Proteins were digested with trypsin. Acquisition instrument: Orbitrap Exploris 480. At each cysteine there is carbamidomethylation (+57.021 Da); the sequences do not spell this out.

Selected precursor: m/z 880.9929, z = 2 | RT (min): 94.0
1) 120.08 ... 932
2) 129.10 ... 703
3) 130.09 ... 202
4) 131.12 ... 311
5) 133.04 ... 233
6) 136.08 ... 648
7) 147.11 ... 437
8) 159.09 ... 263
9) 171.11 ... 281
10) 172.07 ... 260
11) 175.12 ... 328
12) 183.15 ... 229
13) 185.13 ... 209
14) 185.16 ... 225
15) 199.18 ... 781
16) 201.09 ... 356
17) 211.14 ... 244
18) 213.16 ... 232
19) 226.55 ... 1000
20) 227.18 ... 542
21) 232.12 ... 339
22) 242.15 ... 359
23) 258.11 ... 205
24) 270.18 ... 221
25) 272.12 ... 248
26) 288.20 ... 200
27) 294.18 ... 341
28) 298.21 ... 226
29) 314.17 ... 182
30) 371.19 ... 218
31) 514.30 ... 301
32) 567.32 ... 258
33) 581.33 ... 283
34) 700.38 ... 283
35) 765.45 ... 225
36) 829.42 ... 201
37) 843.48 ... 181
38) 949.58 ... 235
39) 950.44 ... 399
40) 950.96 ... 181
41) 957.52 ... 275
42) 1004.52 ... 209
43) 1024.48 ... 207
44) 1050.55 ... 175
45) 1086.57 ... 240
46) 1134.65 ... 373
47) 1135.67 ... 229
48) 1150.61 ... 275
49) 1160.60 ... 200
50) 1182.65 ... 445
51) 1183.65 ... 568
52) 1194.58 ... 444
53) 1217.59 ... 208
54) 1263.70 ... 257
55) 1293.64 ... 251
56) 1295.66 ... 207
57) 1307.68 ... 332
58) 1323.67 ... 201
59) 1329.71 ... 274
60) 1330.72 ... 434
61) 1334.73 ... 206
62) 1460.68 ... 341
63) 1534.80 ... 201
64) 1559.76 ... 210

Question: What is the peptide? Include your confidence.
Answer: LIAEAEGQALAITSVFK, probability 99%

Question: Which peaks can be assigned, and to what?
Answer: 120.08: immonium F | 129.10: y1-H2O | 130.09: y1-NH3 | 147.11: y1 | 199.18: a2 | 227.18: b2 | 258.11: int AEG | 272.12: int AEA | 294.18: y2 | 298.21: b3 | 314.17: int IAE | 581.33: y5 | 765.45: y7 | 949.58: y9 | 1050.55: b11-NH3 | 1134.65: y11 | 1263.70: y12 | 1334.73: y13 | 1534.80: y15

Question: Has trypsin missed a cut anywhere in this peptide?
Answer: No site was missed.

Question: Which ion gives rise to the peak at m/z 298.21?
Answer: What appears at m/z 298.21 is b3, namely the first 3 residues (LIA), charge 1+.

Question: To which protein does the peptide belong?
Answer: Membrane protease subunit, stomatin/prohibitin (Ferpe_0943, H9UC10), residues 228 to 244.